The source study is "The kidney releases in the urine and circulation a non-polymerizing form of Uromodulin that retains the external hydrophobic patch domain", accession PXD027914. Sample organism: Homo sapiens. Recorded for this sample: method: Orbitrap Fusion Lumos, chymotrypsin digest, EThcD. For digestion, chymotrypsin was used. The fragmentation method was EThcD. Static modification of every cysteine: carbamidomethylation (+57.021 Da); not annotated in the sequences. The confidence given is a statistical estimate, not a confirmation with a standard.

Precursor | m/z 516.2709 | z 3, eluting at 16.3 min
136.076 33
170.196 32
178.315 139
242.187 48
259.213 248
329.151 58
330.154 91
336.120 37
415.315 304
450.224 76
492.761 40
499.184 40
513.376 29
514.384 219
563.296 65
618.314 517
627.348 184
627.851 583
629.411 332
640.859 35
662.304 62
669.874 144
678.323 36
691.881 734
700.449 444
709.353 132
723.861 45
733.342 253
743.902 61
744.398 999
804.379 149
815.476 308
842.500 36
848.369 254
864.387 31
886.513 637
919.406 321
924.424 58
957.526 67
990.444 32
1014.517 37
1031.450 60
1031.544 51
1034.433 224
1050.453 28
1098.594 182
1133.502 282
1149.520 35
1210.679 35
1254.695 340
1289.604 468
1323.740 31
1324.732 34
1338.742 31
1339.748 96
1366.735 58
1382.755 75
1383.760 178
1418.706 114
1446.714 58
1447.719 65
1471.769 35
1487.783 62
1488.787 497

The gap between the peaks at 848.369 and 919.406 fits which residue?
The gap equals 71.037 and corresponds to alanine (A), which has a residue mass of 71.037.

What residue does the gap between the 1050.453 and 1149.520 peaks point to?
The residue matching the gap of 99.067 is valine (V), residue mass 99.068.

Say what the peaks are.
563.30  y4
678.32  y5
864.39  y7
1050.45  y9
1149.52  y10
450.22  z3
662.30  z5
733.34  z6
848.37  z7
919.41  z8
1034.43  z9
1133.50  z10
1289.60  z11
709.35  z12++
242.19  b2
492.76  b9++
259.21  c2
415.32  c3
514.38  c4
629.41  c5
700.45  c6
815.48  c7
886.51  c8
1098.59  c10
1254.70  c11
627.85  c11++
1382.76  c12
691.88  c12++
1418.71  z12+H
513.38  c4-H
136.08  imm. Y

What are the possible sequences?
1. LKRVDADADPRQY (0.99)

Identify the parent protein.
Monocyte differentiation antigen CD14 (CD14, P08571), residues 70 to 82.